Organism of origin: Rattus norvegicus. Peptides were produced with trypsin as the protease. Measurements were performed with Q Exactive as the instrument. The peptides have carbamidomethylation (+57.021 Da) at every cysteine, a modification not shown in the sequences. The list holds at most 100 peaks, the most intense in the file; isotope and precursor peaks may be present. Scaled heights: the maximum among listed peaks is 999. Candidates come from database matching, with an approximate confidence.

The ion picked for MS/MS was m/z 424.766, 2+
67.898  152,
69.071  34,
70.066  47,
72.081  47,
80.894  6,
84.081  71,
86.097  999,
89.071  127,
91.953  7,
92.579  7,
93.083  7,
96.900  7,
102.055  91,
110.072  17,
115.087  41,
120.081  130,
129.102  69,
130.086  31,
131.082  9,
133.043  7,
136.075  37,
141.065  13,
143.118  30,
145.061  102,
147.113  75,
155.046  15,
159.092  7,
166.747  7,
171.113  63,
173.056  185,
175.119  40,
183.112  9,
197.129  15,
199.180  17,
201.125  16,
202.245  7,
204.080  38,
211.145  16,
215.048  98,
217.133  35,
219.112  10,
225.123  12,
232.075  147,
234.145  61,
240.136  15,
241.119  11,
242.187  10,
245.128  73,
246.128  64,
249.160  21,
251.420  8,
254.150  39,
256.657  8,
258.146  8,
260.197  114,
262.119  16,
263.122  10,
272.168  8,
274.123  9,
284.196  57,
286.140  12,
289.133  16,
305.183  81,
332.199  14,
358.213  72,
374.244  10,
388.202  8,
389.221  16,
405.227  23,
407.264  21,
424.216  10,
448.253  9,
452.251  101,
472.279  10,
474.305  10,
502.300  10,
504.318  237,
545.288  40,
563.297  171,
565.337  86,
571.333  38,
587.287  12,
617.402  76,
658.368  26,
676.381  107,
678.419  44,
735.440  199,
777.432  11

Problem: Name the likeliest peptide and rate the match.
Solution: IGILFASK (99%)

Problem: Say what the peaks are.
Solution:
86.10: imm L/I
735.44: y7+
120.08: imm F
452.25: y4+
565.34: y5+
305.18: y3+
147.11: y1+
84.08: imm K-NH3
129.10: y1-H2O+
171.11: b2+
234.15: y2+
284.20: b3+
678.42: y6+
130.09: y1-NH3+
143.12: a2+
332.20: int(LFA)
219.11: int(FA)
374.24: int(ILF)
Probable second peptide in the scan: ACIPFLK, charge 2, m/z 424.74; its peaks: b2+ 232.08, y2+ 260.20, y3+ 407.26, y4+ 504.32, y5+ 617.40, y6+ 777.43